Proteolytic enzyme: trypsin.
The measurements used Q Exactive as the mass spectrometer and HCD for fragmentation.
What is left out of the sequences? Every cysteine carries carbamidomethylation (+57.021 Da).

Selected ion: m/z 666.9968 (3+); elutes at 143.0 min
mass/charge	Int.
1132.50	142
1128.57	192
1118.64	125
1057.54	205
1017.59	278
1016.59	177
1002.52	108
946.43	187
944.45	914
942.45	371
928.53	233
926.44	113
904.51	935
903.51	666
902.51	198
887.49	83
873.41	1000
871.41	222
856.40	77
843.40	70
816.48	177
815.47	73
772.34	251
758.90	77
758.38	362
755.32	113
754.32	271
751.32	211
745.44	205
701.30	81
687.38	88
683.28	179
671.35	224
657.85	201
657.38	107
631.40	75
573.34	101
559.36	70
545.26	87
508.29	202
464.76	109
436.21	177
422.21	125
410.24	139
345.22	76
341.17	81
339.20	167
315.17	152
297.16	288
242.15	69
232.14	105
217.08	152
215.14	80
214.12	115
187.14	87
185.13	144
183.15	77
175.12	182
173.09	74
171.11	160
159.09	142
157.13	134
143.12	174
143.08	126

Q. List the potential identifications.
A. AVAQGQCGVALAN[Deamidated]SYYLGR (prob. 99%)

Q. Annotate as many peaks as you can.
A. a2 (143.12), internal AL-CO (157.13), b2 (171.11), y1 (175.12), internal AL (185.13), y2 (232.14), b3 (242.15), y3 (345.22), y4 (508.29), y5 (671.35), b8-NH3 (755.32), y6 (758.38), b8 (772.34), b9 (871.41), y7 (873.41), y8-H2O (926.44), b10 (942.45), y8 (944.45), y9 (1057.54), y10 (1128.57)

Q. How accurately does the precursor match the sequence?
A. +2.8 ppm, based on a calculated m/z of 666.9949.

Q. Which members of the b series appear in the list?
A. b2, b3, b8, b9 and b10.